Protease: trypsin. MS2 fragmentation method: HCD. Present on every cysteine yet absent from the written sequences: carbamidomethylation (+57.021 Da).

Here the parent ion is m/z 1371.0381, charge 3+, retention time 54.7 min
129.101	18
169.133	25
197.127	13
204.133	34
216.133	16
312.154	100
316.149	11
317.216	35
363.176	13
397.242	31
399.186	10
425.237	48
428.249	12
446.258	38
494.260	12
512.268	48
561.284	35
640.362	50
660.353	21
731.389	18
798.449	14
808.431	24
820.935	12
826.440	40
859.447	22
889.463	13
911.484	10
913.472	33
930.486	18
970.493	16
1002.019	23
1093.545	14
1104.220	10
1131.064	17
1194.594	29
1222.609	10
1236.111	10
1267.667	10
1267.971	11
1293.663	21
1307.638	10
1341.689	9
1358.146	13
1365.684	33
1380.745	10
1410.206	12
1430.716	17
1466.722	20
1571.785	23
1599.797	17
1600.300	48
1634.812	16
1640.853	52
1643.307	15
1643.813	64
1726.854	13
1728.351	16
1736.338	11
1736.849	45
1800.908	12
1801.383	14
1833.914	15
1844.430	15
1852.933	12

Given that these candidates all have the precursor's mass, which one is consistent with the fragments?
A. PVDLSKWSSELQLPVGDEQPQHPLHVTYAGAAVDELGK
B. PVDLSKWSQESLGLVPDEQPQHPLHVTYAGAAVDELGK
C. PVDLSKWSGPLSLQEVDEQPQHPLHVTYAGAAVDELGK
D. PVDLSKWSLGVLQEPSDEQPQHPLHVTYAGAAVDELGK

Answer: C
How many b and y ions match? 27 for A, 27 for B, 30 for C and 27 for D.

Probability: 0.99
Ions assigned:
y1-H2O: 129.10
a2: 169.13
b2: 197.13
y2: 204.13
internal-SK: 216.13
b3: 312.15
internal-DLS: 316.15
y3: 317.22
internal-PQH: 363.18
a4: 397.24
b4: 425.24
y4-H2O: 428.25
y4: 446.26
b5-H2O: 494.26
b5: 512.27
y5: 561.28
b6: 640.36
y6: 660.35
y7: 731.39
a7: 798.45
b7-H2O: 808.43
y16++: 820.94
b7: 826.44
y9: 859.45
y17++: 889.46
b8: 913.47
y10: 930.49
b9: 970.49
y19++: 1002.02
y11: 1093.55
y12: 1194.59
b22++: 1236.11
b12: 1267.67
y13: 1293.66
b13: 1380.75
y14: 1430.72
y30++: 1599.80
y30++ iso1: 1600.30
y31-NH3++: 1634.81
y16: 1640.85
y31++: 1643.31
y32++: 1736.34
b17-H2O: 1833.91